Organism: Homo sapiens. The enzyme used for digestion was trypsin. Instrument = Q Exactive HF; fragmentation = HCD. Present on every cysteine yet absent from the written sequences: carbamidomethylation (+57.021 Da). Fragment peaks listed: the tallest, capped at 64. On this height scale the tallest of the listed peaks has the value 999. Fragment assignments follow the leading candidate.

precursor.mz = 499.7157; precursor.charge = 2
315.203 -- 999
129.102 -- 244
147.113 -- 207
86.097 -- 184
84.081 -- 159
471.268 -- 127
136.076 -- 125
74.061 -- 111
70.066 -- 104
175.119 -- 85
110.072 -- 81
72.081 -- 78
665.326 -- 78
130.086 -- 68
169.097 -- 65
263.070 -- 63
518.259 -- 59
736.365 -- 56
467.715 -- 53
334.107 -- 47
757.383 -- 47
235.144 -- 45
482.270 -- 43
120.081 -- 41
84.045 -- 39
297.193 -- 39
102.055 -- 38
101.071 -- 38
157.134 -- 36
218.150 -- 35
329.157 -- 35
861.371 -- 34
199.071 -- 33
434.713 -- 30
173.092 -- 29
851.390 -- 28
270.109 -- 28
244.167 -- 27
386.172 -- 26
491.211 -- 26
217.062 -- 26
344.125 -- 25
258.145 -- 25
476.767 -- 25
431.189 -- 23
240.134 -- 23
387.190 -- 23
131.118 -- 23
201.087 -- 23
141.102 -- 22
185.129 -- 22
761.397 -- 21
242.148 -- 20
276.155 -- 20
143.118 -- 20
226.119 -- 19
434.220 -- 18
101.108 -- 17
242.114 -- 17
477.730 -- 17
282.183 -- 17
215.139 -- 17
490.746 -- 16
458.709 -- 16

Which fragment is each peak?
[(147.113, "y(1) +K"), (276.155, "y(2) +E"), (518.259, "y(4) +NQ"), (665.326, "y(5) +F"), (736.365, "y(6) +A"), (851.390, "y(7) +D"), (263.070, "b(2) +M(+15.99)D"), (334.107, "b(3) +A"), (129.102, "y(1)-H2O"), (130.086, "y(1)-NH3"), (258.145, "y(2)-H2O"), (387.190, "y(3)-NH3"), (199.071, "b(2)-CH4SO"), (270.109, "b(3)-CH4SO"), (467.715, "p-CH4SO++"), (84.045, "E-H2O immonium"), (84.081, "K-NH3 immonium"), (101.071, "Q immonium"), (101.108, "K immonium"), (102.055, "E immonium"), (120.081, "F immonium")]

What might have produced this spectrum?
M(+15.99)DAFNQEK
Conf.: firm

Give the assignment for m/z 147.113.
The m/z 147.113 peak is y(1), meaning the last residue (K), charge 1+.

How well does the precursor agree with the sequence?
Expected m/z 499.7160; deviation -0.6 ppm.

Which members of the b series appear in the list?
b2 and b3.